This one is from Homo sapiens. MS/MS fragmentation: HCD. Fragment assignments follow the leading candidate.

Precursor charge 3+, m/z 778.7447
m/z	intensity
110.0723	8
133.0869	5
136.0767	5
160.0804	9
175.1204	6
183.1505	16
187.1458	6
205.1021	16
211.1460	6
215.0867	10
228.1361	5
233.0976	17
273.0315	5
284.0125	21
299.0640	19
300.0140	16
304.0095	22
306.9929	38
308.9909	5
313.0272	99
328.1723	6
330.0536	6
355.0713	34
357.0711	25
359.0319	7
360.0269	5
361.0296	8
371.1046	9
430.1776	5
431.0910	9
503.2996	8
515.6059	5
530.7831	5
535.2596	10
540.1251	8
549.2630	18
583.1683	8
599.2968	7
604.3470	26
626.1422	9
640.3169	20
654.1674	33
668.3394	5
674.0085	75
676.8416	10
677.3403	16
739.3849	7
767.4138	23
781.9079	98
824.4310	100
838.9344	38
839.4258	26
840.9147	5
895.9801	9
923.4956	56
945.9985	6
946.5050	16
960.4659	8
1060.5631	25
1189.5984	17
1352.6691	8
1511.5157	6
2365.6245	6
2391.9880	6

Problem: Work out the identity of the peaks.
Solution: 175.1204: y1 +R | 503.2996: y4 +TLN | 604.3470: y5 +T | 767.4138: y6 +Y | 824.4310: y7 +G | 923.4956: y8 +V | 1060.5631: y9 +H | 530.7831: y9²⁺ | 1189.5984: y10 +E | 1352.6691: y11 +Y | 676.8416: y11²⁺ | 781.9079: y13²⁺ +PI | 838.9344: y14²⁺ +N | 945.9985: y16²⁺ +TI | 430.1776: internal YEH | 640.3169: internal PIYEH | 739.3849: internal PIYEHV | 110.0723: H immonium | 136.0767: Y immonium | 677.3403: y11²⁺+i

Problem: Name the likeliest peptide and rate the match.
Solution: {"IAKMTINPIYEHVGYTTLNR": "90%"}

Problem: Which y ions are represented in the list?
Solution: y1, y4, y5, y6, y7, y8, y9, y10, y11, y13, y14 and y16.

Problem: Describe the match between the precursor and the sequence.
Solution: The theoretical value, m/z 778.7473, yields a relative error of -3.4 ppm.

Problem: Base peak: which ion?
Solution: m/z 824.4310 represents y7, namely the last 7 residues (GYTTLNR), charge 1+.